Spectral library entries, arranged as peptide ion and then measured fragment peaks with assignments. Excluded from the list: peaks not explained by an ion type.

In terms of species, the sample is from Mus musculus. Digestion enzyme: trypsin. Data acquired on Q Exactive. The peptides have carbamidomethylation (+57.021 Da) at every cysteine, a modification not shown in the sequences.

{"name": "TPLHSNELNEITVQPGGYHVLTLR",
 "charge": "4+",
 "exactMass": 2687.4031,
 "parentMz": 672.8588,
 "peak_list": {"101.071": [58, "immonium Q"],"102.055": [47, "immonium E"],"110.071": [151, "immonium H"],"136.076": [78, "immonium Y"],"173.128": [97, "internal-TV-CO"],"175.118": [50, "y1"],"201.123": [54, "internal-TV"],"215.139": [29, "internal-IT"],"228.134": [31, "internal-LN"],"244.091": [31, "internal-NE"],"288.202": [37, "y2"],"502.332": [63, "y4"],"601.401": [58, "y5"],"611.836": [88, "y11-H2O++"],"738.459": [103, "y6"],"779.363": [187, "b7"],"892.443": [95, "b8"],"1006.495": [83, "b9"],"1015.566": [133, "y9"],"1112.618": [999, "y10"],"1117.520": [31, "b10-H2O"],"1135.532": [199, "b10"],"1223.650": [388, "y11-NH3"],"1240.678": [62, "y11"]}}
ID confidence: secure

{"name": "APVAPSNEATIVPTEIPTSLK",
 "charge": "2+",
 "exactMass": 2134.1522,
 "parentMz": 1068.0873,
 "peak_list": {"141.102": [91, "a2"],"169.097": [146, "b2"],"169.133": [58, "internal-PV-CO"],"197.129": [60, "internal-PV"],"199.107": [33, "internal-PT"],"250.155": [81, "b3-H2O"],"268.165": [308, "b3"],"299.135": [47, "internal-PSN"],"310.140": [42, "internal-PTE-H2O"],"311.207": [77, "a4"],"328.150": [72, "internal-PTE"],"339.202": [222, "b4"],"347.229": [53, "y3"],"399.225": [42, "internal-IPTS"],"428.177": [138, "internal-PSNE"],"441.235": [72, "internal-PTEI"],"499.214": [156, "internal-PSNEA"],"527.319": [64, "y5-H2O"],"545.329": [734, "y5"],"600.262": [77, "internal-PSNEAT"],"658.413": [144, "y6"],"749.347": [60, "b8-NH3"],"766.372": [103, "b8"],"787.459": [34, "y7"],"837.409": [32, "b9"],"920.446": [33, "b10-H2O"],"938.462": [42, "b10"],"967.544": [49, "y9-H2O"],"985.556": [999, "y9"],"1033.537": [37, "b11-H2O"],"1051.545": [58, "b11"],"1084.624": [355, "y10"],"1150.607": [102, "b12"],"1197.712": [141, "y11"],"1369.796": [140, "y13"],"1778.949": [38, "y17-H2O"],"1796.964": [204, "y17"]}}
ID confidence: secure

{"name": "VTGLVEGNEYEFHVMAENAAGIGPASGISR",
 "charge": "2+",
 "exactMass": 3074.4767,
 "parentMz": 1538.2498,
 "peak_list": {"175.119": [107, "y1"],"201.122": [69, "b2"],"240.133": [171, "b3-H2O"],"258.144": [118, "b3"],"262.150": [93, "y2"],"272.161": [70, "internal-TGL"],"343.232": [288, "a4"],"371.228": [319, "b4"],"430.155": [90, "internal-EGNE"],"432.255": [132, "y4"],"470.296": [91, "b5"],"519.291": [125, "y5"],"687.381": [360, "y7"],"727.374": [75, "y8-NH3"],"744.396": [999, "y8"],"857.469": [75, "y9"],"899.448": [112, "b9"],"914.501": [527, "y10"],"985.532": [443, "y11"],"1056.586": [67, "y12"],"1170.613": [422, "y13"],"1295.086": [78, "y25-NH3++"],"1299.656": [151, "y14"],"1370.698": [358, "y15"],"1475.682": [127, "b13"],"1501.729": [478, "y16"],"1529.726": [281, "precursor-NH3++"]}}
ID confidence: secure

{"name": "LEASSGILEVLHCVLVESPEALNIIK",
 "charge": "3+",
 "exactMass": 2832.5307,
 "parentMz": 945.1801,
 "peak_list": {"102.055": [101, "immonium E"],"110.071": [108, "immonium H"],"129.102": [221, "y1-H2O"],"147.112": [114, "y1"],"215.138": [834, "a2"],"227.102": [80, "internal-PE"],"228.133": [84, "internal-LN"],"243.133": [999, "b2"],"260.196": [146, "y2"],"298.138": [182, "internal-PEA"],"314.169": [261, "b3"],"487.321": [182, "y4"],"510.247": [78, "internal-VLHC"],"545.256": [118, "b6"],"600.403": [89, "y5"],"638.349": [97, "internal-PEALNI"],"658.336": [86, "b7"],"671.439": [133, "y6"],"897.538": [808, "y8"],"984.570": [594, "y9"],"1113.609": [576, "y10"],"1212.676": [250, "y11"],"1325.771": [325, "y12"],"1721.902": [359, "y15"],"2176.175": [290, "y19"],"2346.288": [186, "y21"],"2433.312": [220, "y22"],"2591.403": [621, "y24"]}}
ID confidence: secure